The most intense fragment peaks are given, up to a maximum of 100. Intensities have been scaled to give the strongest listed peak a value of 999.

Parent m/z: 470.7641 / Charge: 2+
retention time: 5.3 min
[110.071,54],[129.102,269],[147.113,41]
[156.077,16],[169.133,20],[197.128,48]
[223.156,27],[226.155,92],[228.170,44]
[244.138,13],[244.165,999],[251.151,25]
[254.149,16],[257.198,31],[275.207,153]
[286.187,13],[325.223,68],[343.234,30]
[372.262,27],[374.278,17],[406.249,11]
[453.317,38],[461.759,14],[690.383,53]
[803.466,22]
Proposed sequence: HLASKQEK
Assignment confidence: 90%
Theoretical neutral mass: 939.5138 Da
Precursor error: -0.1 ppm
Explained intensity: 24%
Cleavages seen: 3 of 7
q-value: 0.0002
Peak assignments: 110.071 -> imm H; 129.102 -> y1-H2O; 147.113 -> y1; 223.156 -> a2; 251.151 -> b2; 461.759 -> precursor-H2O 2+; 690.383 -> y6; 803.466 -> y7

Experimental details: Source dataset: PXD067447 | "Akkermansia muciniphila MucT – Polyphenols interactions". The sample under study is from Akkermansia muciniphila ATCC BAA-835. Peptides were generated by digestion with trypsin. Recorded with HCD fragmentation (instrument: Orbitrap Exploris 480).